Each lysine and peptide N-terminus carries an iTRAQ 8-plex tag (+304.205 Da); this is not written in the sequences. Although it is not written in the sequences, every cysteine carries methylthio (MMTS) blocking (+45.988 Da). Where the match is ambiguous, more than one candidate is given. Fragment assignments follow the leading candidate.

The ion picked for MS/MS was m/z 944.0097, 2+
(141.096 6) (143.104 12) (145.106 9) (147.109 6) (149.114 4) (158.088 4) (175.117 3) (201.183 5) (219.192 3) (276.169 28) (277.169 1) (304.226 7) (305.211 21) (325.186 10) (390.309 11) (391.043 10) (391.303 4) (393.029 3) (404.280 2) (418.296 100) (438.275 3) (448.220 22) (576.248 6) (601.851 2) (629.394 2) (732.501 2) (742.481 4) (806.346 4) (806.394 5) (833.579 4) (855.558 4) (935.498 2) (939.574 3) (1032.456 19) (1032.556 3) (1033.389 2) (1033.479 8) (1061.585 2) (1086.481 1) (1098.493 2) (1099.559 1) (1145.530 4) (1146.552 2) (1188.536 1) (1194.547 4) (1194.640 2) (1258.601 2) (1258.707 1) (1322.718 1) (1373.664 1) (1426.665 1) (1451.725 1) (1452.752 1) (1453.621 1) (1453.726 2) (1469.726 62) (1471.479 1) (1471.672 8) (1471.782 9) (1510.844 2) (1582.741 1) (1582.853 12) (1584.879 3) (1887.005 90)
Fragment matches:
- y1, 175.117
- y2, 276.169
- y4, 448.220
- y10, 1032.456
- y11, 1145.530
- y14, 1469.726
- b1, 418.296
- b3, 629.394
- b4, 742.481
- b5, 855.558
- y14-H2O, 1451.725
- a1, 390.309
- prec-NH3 2+, 935.498
- prec, 1887.005
- PNL internal, 325.186
- whole tag, 305.211
Peptide call: IPNLLPEGSVDGDTR - very strong, 99%
PTMs: only the fixed ones
Formula: C74[13C]7H135N22[15N]O28
Error: -0.2 ppm
Explained intensity: 68%
Bond coverage: 7 of 14
Source protein: Plasminogen activator inhibitor 2 (SERPINB2, P05120)
Protein's organism: Homo sapiens
Neutral mass: 1886.005 Da
Order taken from the database: P2-N3, P6-D11, G12-D13

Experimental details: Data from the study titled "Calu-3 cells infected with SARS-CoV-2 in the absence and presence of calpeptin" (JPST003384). Organism: Homo sapiens. enzyme=trypsin. Source instrument: TripleTOF 5600.